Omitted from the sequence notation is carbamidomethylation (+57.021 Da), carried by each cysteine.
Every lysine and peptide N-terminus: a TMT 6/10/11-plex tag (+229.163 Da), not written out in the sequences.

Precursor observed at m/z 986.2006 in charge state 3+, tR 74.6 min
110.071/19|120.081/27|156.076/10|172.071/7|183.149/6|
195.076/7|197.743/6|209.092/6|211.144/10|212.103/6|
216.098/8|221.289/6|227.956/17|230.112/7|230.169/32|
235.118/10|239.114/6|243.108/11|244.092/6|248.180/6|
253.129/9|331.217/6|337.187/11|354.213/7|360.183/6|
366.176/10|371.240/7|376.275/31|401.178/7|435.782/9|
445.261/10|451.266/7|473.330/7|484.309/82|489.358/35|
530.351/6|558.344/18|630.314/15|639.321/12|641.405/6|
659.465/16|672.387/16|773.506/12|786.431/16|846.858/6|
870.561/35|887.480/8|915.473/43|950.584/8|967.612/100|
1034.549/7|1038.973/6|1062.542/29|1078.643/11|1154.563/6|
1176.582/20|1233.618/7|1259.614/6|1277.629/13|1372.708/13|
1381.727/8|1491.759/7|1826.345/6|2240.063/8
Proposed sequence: TNINNEFNTLTQNGAQPPNGILK (secure, 99%)
Mods: only the fixed ones
Calculated mass: 2955.5820 Da
Explained intensity: 74%
Bonds covered: 16 of 22
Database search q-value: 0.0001
Observed mass: 2955.580 Da
Peaks accounted for:
- 120.081: imm(F)
- 172.071: NG internal
- 212.103: PN internal
- 216.098: NT internal
- 230.112: TQ internal
- 230.169: whole tag
- 243.108: QN internal
- 244.092: NE internal
- 331.217: b1
- 366.176: PPNG internal
- 376.275: y1
- 401.178: TQNG internal
- 435.782: y6 2+
- 445.261: b2
- 484.309: y7 2+
- 489.358: y2
- 530.351: a3
- 558.344: b3
- 659.465: y4
- 672.387: b4
- 773.506: y5
- 786.431: b5
- 870.561: y6
- 887.480: a6
- 915.473: b6
- 950.584: y7-NH3
- 967.612: y7
- 1034.549: a7
- 1062.542: b7
- 1078.643: y8-NH3
- 1176.582: b8
- 1259.614: b9-H2O
- 1277.629: b9
- 1372.708: b10-H2O
- 1491.759: b11

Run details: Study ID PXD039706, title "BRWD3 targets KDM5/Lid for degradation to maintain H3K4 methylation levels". Taxon: Drosophila melanogaster. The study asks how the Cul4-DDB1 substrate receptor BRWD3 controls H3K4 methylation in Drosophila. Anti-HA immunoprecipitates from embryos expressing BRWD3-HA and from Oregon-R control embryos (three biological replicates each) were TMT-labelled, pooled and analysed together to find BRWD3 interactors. Sample conditions: material: embryos; time: 18-24 h after egg laying; extract: anti-HA immunoprecipitation; mixed conditions: BRWD3-HA IP and Oregon-R control IP, 3 replicates each. The proteins underwent trypsin digestion. Mass spectrometer Orbitrap Fusion, fragmentation HCD.